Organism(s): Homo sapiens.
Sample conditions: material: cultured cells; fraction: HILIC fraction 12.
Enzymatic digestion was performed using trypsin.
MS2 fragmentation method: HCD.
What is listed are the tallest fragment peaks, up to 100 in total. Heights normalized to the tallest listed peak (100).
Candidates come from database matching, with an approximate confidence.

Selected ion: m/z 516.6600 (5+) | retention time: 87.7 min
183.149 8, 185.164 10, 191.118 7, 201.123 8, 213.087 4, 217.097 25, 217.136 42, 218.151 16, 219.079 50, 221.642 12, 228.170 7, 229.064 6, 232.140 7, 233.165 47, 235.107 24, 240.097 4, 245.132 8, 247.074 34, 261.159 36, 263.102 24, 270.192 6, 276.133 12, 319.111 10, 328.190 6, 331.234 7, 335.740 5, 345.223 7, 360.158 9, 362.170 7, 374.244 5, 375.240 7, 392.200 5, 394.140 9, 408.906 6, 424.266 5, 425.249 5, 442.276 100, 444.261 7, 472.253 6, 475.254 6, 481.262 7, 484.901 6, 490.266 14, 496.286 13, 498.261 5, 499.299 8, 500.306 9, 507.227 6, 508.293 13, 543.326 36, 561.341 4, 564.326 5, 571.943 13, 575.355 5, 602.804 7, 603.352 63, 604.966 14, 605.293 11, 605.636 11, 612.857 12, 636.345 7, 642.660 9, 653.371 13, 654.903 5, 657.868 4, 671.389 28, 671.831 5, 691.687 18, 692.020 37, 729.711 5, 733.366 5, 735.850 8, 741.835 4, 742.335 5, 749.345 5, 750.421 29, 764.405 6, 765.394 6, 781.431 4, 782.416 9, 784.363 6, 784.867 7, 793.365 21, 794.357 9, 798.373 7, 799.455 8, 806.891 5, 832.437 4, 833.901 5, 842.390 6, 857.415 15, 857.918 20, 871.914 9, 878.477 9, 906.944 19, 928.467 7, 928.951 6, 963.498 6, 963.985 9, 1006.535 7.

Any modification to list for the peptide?
No, none to report.

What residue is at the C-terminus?
Lysine, i.e. K.

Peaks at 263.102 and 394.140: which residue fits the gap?
Here the gap is 131.038, a match for methionine (M) with its residue mass of 131.040.

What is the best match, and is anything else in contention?
FDMIFIVKDEHNEERDVMLAK (very high, 99%)

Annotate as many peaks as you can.
218.151	y2
331.234	y3
561.341	y5
481.262	y8(2+)
602.804	y10(2+)
735.850	y12(2+)
793.365	y13(2+)
857.415	y14(2+)
571.943	y14(3+)
906.944	y15(2+)
604.966	y15(3+)
963.498	y16(2+)
642.660	y16(3+)
691.687	y17(3+)
263.102	b2
394.140	b3
507.227	b4
201.123	y2-NH3
444.261	y4-H2O
472.253	y8-H2O(2+)
784.363	y13-H2O(2+)
784.867	y13-NH3(2+)
235.107	a2
360.158	int(DMI)
374.244	int(IFI)
392.200	int(MIF)
692.020	y17(3+)+i
857.918	y14(2+)+i
Probably mixed in: KFVDIFQQTPLGR [z=3] - y2 232.140, y3 345.223, b3 375.240, y4 442.276, b4 490.266, y5 543.326, b5 603.352, b6 750.421, b7 878.477, b8 1006.535